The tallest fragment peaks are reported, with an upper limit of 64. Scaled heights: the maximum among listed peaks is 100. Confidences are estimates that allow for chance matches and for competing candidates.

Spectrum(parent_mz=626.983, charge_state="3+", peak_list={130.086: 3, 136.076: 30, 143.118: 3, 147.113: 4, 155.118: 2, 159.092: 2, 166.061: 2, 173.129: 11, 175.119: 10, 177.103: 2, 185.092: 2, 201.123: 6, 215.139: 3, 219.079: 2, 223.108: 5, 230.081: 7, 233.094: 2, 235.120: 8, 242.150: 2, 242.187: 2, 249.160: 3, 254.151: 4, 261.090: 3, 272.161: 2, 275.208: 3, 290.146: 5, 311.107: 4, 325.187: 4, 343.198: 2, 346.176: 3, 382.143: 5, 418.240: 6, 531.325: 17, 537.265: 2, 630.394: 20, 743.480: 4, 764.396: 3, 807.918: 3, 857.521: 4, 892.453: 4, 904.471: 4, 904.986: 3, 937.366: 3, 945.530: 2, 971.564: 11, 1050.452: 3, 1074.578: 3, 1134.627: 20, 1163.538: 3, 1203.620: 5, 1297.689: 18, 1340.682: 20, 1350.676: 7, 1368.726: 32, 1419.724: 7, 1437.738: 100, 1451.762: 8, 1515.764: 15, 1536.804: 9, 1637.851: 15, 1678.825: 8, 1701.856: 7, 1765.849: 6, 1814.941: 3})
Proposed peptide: LSYM(ox)AYYNNLVLKDR 99%
Mods: oxidation on M4
Chemical formula: C85H131N21O25S
Calculated monoisotopic mass: 1877.9346 Da
Source protein: Vitellogenin (NEMVEDRAFT_v1g205229, A7S177)
Location: 677-691
Protein's organism: Nematostella vectensis
Observed mass: 1877.927 Da
Stretches of unproven order: none
Explained peaks:
136.076 → imm(Y)
173.129 → a(2)
175.119 → y(1)
201.123 → b(2)
219.079 → int(M(ox)A)
242.187 → int(LK)
290.146 → y(2)
311.107 → int(YM(ox))
346.176 → b(3)-H2O
382.143 → int(YM(ox)A)
418.240 → y(3)
531.325 → y(4)
630.394 → y(5)
743.480 → y(6)
857.521 → y(7)
971.564 → y(8)
1134.627 → y(9)
1297.689 → y(10)
1368.726 → y(11)
1451.762 → y(12)-CH4SO
1515.764 → y(12)
1678.825 → y(13)
1701.856 → y(14)-CH4SO
1765.849 → y(14)

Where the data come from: Material from Nematostella vectensis was analysed. Proteins were proteolysed with trypsin. Data were collected on Q Exactive. Fragment peaks have been charge-reduced to 1+ wherever their charge could be determined.